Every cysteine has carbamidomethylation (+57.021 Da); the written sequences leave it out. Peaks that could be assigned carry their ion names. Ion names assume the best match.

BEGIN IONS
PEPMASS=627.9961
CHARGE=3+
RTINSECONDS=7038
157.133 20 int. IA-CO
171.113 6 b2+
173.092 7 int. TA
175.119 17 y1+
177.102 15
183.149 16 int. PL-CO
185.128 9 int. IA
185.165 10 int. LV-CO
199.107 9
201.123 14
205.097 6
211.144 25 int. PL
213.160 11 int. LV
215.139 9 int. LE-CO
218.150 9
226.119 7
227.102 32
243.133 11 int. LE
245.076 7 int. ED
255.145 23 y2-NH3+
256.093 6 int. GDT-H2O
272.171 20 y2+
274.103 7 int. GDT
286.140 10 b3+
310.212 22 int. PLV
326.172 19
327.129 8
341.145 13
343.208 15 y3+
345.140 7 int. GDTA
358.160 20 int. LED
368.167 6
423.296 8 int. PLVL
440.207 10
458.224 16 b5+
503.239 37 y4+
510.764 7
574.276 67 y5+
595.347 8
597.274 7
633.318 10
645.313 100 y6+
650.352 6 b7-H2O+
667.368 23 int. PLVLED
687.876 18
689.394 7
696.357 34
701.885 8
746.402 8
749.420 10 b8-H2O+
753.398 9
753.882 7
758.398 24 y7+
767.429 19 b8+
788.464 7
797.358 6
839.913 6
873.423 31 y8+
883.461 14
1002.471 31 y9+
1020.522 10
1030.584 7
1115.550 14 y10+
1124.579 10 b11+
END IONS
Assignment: LGDTAPLVLEDIAACAPR
Posterior probability: 0.99
Monoisotopic mass: 1880.9666 Da; Matched intensity: 68%; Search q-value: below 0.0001; From protein: DNA-directed DNA polymerase (SPO3434, Q5LMX8); Location: 194-211; Taxon: Ruegeria pomeroyi

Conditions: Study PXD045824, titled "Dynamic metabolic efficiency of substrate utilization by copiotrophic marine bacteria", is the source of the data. Species in the dataset: Alteromonas macleodii and Ruegeria pomeroyi DSS-3. The sample: strain: DSS-3; material: cells; medium: glucose + acetate. Cleaved with trypsin. Mass spectrometer used: Orbitrap Fusion.